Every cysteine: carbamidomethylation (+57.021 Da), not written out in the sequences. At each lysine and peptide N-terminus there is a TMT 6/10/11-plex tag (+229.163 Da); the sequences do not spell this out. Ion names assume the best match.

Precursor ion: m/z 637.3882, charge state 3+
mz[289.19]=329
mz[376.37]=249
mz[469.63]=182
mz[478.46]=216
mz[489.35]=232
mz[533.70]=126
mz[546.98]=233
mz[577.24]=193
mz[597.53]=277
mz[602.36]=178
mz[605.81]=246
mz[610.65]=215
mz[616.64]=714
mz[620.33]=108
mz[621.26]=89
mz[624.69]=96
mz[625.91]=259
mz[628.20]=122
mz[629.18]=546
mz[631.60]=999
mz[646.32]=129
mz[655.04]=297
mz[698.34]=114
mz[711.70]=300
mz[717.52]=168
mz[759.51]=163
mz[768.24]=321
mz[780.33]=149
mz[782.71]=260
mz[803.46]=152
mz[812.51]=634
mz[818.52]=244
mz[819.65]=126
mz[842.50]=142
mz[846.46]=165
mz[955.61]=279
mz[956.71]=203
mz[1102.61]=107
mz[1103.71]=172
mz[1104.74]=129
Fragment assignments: y1 +K = 376.37 | y2 +L = 489.35 | y3 +I = 602.36 | y4 +D = 717.52 | y5 +T = 818.52 | y9(2+) = 605.81 | b7 = 842.50 | b9(2+) +LH = 546.98 | b10(2+) +T = 597.53 | b11(2+) +D = 655.04 | b12(2+) +I = 711.70 | b13(2+) +L = 768.24 | b8(2+) or y6(2+) = 478.46 | y6 or b8 = 955.61 | parent-H2O(3+) = 631.60 | y5 iso1 = 819.65
What it could be:
* TVNGVAALHTDILK	0.99
Calculated monoisotopic mass: 1909.1402 Da; Mass error: +1.3 ppm; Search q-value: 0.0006; Source protein: Alpha-1,4 glucan phosphorylase (PAPYR_3115, A0ABQ8UUU0); Measured neutral mass: 1909.143 Da; Peptide ends: one end was not made by the enzyme

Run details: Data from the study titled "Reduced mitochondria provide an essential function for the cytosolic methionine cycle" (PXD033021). Sample species: Paratrimastix pyriformis. Experimental condition: material: cells; tmt channels: differential centrifugation subcellular fractions (LOPIT). For digestion, trypsin was used. Instrument = Orbitrap Fusion; fragmentation = CID. Fragment m/z values are accurate only to about 0.5.